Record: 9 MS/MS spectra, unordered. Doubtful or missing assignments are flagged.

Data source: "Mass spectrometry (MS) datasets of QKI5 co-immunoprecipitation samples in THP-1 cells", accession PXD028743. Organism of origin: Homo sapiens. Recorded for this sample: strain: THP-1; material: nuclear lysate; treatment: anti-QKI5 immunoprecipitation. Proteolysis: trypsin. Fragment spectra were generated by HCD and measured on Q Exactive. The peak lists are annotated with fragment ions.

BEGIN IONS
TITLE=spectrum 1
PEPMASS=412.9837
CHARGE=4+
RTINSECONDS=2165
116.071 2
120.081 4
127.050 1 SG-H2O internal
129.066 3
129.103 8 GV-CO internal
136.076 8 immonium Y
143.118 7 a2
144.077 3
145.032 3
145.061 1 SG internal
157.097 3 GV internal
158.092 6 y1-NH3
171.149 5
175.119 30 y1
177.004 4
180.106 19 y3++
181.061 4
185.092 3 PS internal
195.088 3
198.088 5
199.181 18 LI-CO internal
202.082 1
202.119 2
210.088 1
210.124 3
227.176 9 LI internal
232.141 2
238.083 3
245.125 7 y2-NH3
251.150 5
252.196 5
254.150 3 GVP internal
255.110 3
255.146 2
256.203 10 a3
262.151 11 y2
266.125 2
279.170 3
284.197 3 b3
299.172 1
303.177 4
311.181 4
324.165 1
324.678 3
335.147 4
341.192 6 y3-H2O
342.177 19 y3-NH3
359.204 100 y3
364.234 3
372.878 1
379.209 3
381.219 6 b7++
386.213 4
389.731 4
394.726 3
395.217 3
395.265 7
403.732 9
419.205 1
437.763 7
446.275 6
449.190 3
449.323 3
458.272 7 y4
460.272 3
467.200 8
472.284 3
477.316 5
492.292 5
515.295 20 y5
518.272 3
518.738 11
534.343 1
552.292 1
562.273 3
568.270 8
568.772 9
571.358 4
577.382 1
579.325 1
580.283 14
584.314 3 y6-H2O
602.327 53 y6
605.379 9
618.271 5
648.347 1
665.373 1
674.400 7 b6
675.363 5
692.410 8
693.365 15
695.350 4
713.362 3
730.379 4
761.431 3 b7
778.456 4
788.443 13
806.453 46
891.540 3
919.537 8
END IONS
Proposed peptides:
- GLIYRASTLASGVPSR picked at isotope +1 - confident
Modifications: none | Formula: C72H122N22O22 | Backbone bonds with an ion: 9 of 15 | Stretches of unproven order: G1-I3, Y4-A6, T8-A10

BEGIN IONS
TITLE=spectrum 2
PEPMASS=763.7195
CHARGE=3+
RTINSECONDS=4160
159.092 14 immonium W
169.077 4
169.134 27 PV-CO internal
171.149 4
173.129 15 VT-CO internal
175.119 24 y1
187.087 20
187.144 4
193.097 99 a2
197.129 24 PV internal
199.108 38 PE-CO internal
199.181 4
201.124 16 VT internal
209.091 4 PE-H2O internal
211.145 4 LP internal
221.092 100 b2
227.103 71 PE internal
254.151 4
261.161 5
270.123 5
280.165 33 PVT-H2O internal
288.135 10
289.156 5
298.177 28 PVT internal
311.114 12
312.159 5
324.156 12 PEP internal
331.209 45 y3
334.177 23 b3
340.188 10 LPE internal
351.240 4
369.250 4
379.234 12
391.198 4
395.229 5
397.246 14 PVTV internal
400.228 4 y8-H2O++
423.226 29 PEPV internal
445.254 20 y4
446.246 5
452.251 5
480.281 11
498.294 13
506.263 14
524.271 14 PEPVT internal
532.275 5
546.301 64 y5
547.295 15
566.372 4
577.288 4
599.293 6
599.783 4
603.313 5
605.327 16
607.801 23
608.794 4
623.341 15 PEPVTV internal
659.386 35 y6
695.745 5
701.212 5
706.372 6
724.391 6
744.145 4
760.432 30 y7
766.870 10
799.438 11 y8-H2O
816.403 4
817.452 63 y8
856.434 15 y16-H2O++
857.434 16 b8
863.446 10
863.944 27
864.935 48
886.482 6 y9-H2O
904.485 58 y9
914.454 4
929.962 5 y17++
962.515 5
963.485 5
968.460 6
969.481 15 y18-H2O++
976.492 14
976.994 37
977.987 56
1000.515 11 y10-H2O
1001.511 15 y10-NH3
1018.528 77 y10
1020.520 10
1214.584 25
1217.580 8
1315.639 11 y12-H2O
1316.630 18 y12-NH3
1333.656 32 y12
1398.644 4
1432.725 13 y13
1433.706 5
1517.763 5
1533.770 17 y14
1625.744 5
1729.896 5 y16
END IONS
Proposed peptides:
- GYLPEPVTVT[Formyl]WNSGTLTNGVR - fairly confident
Modifications: formylation on T10 | Formula: C102H157N27O33 | Backbone bonds with an ion: 16 of 20 | Stretches of unproven order: G1-Y2, P6-V7, T10-W11, G19-V20

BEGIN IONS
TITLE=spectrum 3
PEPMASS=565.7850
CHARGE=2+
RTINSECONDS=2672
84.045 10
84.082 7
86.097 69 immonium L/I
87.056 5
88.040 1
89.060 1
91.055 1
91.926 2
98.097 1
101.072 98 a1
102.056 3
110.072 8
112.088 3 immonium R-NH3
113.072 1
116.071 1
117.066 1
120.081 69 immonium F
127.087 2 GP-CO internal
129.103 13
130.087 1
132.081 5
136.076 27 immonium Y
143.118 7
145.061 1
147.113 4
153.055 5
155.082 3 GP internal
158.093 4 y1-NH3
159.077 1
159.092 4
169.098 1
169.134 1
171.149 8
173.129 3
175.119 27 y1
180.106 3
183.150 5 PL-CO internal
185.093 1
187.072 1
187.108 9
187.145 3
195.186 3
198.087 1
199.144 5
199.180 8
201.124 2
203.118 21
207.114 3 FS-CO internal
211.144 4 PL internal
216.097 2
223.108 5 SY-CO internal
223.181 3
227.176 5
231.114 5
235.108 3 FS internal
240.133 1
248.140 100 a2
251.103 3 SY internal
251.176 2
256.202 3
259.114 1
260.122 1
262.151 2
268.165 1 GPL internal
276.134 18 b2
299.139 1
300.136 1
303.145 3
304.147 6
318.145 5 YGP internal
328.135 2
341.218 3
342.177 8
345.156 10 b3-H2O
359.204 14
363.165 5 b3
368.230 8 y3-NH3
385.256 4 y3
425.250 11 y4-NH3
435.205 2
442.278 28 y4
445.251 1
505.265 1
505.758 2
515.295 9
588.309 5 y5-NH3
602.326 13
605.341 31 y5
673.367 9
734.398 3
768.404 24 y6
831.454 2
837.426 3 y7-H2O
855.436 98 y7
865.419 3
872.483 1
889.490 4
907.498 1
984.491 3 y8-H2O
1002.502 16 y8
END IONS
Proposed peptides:
- [Carbamidomethyl]-AFSYYGPLR - fairly confident
Modifications: carbamidomethylation on the N-terminus | Formula: C54H75N13O14 | Backbone bonds with an ion: 7 of 8 | Stretches of unproven order: P7-L8

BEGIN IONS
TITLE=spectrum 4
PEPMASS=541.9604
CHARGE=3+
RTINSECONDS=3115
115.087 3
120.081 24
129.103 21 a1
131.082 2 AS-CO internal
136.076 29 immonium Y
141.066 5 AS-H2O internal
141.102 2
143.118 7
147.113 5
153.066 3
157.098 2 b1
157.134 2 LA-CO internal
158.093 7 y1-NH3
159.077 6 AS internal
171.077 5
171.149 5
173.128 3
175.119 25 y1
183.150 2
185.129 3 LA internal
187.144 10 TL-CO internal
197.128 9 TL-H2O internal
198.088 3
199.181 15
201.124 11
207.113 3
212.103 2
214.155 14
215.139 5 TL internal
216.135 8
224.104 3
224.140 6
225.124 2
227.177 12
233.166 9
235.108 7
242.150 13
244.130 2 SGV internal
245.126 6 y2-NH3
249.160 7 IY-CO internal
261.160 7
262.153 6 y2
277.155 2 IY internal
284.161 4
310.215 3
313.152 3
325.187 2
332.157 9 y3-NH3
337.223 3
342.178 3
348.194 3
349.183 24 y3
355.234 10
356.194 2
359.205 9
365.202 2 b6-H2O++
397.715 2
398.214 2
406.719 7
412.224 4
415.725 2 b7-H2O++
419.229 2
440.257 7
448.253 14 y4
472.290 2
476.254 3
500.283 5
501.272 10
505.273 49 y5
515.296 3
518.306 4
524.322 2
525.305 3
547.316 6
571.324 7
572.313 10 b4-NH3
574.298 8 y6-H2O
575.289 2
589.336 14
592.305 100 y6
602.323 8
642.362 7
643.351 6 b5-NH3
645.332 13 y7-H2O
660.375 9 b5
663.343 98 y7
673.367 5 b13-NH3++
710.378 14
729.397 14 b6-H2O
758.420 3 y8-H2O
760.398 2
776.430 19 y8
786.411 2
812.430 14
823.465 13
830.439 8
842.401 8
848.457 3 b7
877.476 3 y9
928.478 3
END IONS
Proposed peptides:
- [Carbamyl]-LIYRASTLASGVSSR - fairly confident
Modifications: carbamylation on the N-terminus | Formula: C69H118N22O23 | Backbone bonds with an ion: 11 of 14 | Stretches of unproven order: I2-A5

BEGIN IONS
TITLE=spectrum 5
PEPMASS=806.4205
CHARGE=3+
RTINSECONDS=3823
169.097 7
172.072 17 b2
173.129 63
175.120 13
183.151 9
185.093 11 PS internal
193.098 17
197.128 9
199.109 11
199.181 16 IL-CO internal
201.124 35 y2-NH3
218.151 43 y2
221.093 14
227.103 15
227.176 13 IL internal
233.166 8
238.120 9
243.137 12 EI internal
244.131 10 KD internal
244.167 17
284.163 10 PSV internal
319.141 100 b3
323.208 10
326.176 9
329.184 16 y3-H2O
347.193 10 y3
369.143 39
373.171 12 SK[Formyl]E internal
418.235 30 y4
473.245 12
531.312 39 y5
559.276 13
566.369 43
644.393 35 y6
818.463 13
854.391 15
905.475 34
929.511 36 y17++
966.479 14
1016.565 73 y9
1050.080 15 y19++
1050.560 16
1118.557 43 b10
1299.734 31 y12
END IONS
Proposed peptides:
- NGFIQSLKDDPSVSK[Formyl]EILAEAK - tentative

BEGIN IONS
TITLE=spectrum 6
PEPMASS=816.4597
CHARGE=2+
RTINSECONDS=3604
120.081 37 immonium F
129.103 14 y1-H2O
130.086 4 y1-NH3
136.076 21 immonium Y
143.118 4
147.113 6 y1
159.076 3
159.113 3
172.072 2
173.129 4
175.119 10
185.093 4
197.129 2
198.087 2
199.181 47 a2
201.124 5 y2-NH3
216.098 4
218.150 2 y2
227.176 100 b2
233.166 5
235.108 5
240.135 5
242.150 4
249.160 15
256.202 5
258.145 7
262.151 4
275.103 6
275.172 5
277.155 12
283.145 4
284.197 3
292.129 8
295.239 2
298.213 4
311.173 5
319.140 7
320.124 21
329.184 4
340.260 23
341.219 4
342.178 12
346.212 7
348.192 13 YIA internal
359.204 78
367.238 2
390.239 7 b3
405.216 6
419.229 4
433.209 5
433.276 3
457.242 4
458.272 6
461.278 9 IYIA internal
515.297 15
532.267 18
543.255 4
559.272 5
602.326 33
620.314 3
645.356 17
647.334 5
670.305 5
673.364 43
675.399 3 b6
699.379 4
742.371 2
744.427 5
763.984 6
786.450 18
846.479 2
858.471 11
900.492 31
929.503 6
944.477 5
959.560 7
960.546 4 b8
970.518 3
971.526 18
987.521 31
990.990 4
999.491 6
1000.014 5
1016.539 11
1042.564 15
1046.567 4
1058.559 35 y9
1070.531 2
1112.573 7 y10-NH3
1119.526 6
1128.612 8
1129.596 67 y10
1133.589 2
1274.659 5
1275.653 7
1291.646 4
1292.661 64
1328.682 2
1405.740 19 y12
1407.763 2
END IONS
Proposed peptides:
- IIYIATVE[Carbamidomethyl]AFHVAK - doubtful
- IIYIATVEAFH[Carbamidomethyl]VAK - doubtful
The doubt is over which residue is modified.

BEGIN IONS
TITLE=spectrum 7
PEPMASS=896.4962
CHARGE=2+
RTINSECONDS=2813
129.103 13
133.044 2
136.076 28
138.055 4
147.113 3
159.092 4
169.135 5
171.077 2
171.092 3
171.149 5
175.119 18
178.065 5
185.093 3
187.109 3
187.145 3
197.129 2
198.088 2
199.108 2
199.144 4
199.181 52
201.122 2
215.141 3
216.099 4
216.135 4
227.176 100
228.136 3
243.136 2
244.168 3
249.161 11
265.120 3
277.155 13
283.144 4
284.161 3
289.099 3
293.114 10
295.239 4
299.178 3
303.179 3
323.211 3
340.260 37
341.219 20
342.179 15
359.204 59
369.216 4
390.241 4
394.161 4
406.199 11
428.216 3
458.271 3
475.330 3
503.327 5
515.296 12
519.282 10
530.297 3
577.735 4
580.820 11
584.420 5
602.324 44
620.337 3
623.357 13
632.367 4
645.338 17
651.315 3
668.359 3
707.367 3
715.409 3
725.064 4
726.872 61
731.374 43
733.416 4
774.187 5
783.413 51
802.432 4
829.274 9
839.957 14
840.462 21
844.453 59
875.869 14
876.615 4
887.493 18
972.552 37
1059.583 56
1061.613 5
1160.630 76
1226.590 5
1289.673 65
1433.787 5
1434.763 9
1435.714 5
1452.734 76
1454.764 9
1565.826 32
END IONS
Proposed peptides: unidentified

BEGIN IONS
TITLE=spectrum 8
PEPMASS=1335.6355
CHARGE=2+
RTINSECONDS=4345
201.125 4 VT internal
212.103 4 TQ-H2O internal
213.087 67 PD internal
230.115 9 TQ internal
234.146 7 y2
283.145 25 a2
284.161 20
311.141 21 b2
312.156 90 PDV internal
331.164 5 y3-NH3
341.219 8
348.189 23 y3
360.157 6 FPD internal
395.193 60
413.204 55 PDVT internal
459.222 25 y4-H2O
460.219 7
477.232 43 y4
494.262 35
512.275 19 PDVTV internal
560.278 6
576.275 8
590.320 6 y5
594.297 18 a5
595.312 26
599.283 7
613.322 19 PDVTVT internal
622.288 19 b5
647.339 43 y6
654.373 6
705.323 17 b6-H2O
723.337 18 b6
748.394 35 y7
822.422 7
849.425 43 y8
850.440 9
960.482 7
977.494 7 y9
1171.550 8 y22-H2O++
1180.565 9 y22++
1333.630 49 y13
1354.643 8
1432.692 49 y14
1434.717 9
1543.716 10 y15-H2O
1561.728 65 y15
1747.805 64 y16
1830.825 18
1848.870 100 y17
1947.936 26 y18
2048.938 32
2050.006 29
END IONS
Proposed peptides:
- YFPDVTVTWEVD[Dehydrated]GTTQTTGIENSK - leaning
- YFPDVTVTWEVDGT[Dehydrated]TQTTGIENSK - doubtful
- YFPDVTVTWEVDGTT[Dehydrated]QTTGIENSK - doubtful
The doubt is over which residue is modified.

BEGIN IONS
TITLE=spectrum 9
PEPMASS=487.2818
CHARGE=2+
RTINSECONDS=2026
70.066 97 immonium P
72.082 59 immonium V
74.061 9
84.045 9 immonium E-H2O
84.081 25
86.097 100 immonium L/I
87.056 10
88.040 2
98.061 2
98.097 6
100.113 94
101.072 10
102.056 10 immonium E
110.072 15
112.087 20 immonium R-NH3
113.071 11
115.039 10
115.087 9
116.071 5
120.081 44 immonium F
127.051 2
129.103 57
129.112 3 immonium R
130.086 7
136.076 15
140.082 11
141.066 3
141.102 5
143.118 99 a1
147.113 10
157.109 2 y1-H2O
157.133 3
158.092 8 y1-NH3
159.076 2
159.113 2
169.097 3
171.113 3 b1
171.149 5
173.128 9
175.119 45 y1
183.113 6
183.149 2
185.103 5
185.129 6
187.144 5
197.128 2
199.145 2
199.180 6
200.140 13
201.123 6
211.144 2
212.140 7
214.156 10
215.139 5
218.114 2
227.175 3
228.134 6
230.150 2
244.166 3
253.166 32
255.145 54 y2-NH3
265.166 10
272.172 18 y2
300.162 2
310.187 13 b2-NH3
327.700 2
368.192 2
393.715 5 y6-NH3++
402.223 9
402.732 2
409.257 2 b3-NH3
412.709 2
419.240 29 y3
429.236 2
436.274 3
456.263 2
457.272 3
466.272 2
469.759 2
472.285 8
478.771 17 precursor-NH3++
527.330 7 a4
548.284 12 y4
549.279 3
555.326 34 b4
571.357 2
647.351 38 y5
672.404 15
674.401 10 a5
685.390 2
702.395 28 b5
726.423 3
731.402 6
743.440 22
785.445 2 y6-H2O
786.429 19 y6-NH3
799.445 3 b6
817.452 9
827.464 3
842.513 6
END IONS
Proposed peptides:
- [Carbamidomethyl]-LRVEFPR - fairly confident
Modifications: carbamidomethylation on the N-terminus | Formula: C44H72N14O11 | Backbone bonds with an ion: 6 of 6 | Stretches of unproven order: none